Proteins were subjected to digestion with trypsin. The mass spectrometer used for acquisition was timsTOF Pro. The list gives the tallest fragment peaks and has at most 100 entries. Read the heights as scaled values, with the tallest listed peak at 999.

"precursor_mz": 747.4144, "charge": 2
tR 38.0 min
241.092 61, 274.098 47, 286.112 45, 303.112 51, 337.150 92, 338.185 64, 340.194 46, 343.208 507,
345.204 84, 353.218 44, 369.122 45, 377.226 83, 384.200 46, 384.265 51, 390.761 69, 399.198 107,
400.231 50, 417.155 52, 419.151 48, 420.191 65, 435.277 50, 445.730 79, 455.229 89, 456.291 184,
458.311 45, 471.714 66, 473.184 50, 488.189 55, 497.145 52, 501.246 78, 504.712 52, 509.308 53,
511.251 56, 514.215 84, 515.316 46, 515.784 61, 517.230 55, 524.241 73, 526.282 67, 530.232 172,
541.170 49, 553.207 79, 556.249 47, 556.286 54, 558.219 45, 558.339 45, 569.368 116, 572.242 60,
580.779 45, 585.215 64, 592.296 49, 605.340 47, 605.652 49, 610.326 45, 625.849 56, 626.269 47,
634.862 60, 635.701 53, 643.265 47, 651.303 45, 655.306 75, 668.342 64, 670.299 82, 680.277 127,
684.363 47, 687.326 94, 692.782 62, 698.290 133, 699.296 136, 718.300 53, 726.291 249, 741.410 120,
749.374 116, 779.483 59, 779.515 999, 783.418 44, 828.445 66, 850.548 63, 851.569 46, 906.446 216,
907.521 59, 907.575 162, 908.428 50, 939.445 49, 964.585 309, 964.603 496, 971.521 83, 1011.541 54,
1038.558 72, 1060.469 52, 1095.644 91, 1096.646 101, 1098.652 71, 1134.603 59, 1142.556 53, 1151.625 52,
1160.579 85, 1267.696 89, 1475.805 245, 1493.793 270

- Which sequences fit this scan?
  - LNGNMGGAPILLPAR | confident, 99%

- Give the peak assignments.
  internal NGN = 286.112, internal GNM = 303.112, y3 = 343.208, b4 = 399.198, internal NGNM = 417.155, y4 = 456.291, b5 = 530.232, y5 = 569.368, y12(2+) = 605.340, b7-H2O = 626.269, b8-NH3 = 698.290, y7 = 779.515, y8 = 850.548, y9 = 907.575, b10-NH3 = 908.428, y10 = 964.603, b11 = 1038.558, y11 = 1095.644, y11 isotope = 1096.646, b12-NH3 = 1134.603, b12 = 1151.625

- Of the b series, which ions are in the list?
  b4, b5, b11 and b12.